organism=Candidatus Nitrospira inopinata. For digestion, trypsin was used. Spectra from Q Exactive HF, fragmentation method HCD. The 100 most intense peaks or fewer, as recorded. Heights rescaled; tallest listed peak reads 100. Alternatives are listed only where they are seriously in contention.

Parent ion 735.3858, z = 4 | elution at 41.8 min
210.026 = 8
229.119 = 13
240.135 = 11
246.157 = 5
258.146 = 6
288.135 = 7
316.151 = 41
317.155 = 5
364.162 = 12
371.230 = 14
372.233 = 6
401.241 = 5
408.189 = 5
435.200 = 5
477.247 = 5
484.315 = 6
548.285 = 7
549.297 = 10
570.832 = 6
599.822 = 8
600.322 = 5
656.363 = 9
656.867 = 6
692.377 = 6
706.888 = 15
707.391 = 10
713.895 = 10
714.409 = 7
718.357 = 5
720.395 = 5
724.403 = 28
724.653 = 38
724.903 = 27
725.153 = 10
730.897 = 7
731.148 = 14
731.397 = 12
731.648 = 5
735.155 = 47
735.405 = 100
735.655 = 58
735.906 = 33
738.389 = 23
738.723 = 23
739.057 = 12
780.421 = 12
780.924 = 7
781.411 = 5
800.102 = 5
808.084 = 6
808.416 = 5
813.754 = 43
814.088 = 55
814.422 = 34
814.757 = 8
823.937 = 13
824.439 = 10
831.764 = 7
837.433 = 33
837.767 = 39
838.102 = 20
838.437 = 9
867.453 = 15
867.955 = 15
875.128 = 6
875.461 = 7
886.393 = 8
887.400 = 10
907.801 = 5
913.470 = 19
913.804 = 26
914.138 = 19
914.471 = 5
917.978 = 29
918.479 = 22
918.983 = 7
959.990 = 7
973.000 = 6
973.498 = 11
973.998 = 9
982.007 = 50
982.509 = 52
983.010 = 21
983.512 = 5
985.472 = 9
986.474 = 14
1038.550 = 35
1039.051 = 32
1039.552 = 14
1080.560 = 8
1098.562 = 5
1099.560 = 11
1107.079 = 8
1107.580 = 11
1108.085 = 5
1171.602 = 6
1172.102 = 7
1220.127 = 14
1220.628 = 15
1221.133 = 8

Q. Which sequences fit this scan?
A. SLDIAPEHIQTSSFTITPQYRPSPPR (99%)

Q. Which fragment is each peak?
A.
y9++: 549.297
y10++: 599.822
y11++: 656.363
y12++: 706.888
y13++: 780.421
y14++: 823.937
y15++: 867.453
y16++: 917.978
y17++: 982.007
y18++: 1038.550
y19++: 1107.079
y19+++: 738.389
y20++: 1171.602
y21++: 1220.127
y21+++: 813.754
y22+++: 837.433
y23+++: 875.128
y24+++: 913.470
b3+: 316.151
y9-NH3+: 1080.560
y17-H2O++: 973.000
y17-NH3++: 973.498
y19-NH3++: 1098.562
int. LD: 229.119
int. PEH: 364.162
int. APEH: 435.200
int. PEHI: 477.247
b3+ isotope: 317.155
y10++ isotope: 600.322
y11++ isotope: 656.867
y12++ isotope: 707.391
y19+++ isotope: 738.723
y19+++ 2nd isotope: 739.057
y13++ isotope: 780.924
y21+++ isotope: 814.088
y21+++ 2nd isotope: 814.422
y21+++ 3rd isotope: 814.757
y14++ isotope: 824.439
y22+++ isotope: 837.767
y22+++ 2nd isotope: 838.102
y22+++ 3rd isotope: 838.437
y15++ isotope: 867.955
y23+++ isotope: 875.461
y24+++ isotope: 913.804
y24+++ 2nd isotope: 914.138
y24+++ 3rd isotope: 914.471
y16++ isotope: 918.479
y16++ 2nd isotope: 918.983
y17-NH3++ isotope: 973.998
y17++ isotope: 982.509
y17++ 2nd isotope: 983.010
y17++ 3rd isotope: 983.512
y18++ isotope: 1039.051
y18++ 2nd isotope: 1039.552
y19++ isotope: 1107.580
y19++ 2nd isotope: 1108.085
y20++ isotope: 1172.102
y21++ isotope: 1220.628
y21++ 2nd isotope: 1221.133